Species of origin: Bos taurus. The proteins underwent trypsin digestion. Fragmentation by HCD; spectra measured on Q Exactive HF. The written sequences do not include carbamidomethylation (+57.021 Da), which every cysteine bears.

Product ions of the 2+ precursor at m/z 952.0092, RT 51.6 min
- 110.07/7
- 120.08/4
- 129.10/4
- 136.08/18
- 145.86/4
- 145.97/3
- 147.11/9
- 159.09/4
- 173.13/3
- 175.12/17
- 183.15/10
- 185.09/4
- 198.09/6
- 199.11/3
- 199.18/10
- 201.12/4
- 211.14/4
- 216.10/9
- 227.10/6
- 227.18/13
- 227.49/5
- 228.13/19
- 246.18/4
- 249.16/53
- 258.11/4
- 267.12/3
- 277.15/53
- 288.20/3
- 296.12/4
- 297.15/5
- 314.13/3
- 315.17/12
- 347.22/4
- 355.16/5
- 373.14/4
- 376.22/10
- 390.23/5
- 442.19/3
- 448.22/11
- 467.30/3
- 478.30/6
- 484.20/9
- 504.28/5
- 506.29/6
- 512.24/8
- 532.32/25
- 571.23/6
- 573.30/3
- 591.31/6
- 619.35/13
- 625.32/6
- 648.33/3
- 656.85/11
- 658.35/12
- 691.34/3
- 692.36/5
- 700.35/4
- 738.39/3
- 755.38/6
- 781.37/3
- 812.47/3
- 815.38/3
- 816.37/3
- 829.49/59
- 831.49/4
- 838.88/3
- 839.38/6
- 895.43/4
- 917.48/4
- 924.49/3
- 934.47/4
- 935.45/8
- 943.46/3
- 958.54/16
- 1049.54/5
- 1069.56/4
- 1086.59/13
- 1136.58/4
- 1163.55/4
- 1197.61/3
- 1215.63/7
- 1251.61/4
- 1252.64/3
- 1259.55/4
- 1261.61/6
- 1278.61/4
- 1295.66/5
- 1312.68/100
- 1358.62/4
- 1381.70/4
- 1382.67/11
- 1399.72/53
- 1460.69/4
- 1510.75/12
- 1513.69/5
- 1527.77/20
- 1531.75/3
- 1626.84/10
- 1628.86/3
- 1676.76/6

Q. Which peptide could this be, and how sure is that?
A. YIVQSPEQEPLSPFLR
How sure: highly likely, 90%

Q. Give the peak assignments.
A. 175.12 y1, 288.20 y2, 532.32 y4, 619.35 y5, 829.49 y7, 958.54 y8, 1086.59 y9, 1215.63 y10, 1312.68 y11, 656.85 y11^2+, 1399.72 y12, 1527.77 y13, 1626.84 y14, 277.15 b2, 376.22 b3, 504.28 b4, 591.31 b5, 812.47 y7-NH3, 1069.56 y9-NH3, 1295.66 y11-NH3, 648.33 y11-NH3^2+, 1381.70 y12-H2O, 1510.75 y13-NH3, 755.38 y13-H2O^2+, 573.30 b5-H2O, 249.16 a2, 173.13 internal LS-CO, 183.15 internal PL-CO, 185.09 internal SP, 198.09 internal QS-H2O, 199.11 internal PE-CO, 201.12 internal LS, 211.14 internal PL, 216.10 internal QS, 227.10 internal PE, 228.13 internal VQ, 258.11 internal EQ, 296.12 internal SPE-H2O, 297.15 internal VQS-H2O, 314.13 internal SPE, 315.17 internal VQS, 442.19 internal QSPE, 484.20 internal PEQE, 120.08 immonium F, 136.08 immonium Y

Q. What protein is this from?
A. POF1B actin binding protein (POF1B, A0A3Q1M9P6), residues 148 to 163.

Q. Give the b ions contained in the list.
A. b2, b3, b4 and b5.

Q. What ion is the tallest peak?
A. The ion y11 accounts for m/z 1312.68: the last 11 residues (PEQEPLSPFLR), charge 1+.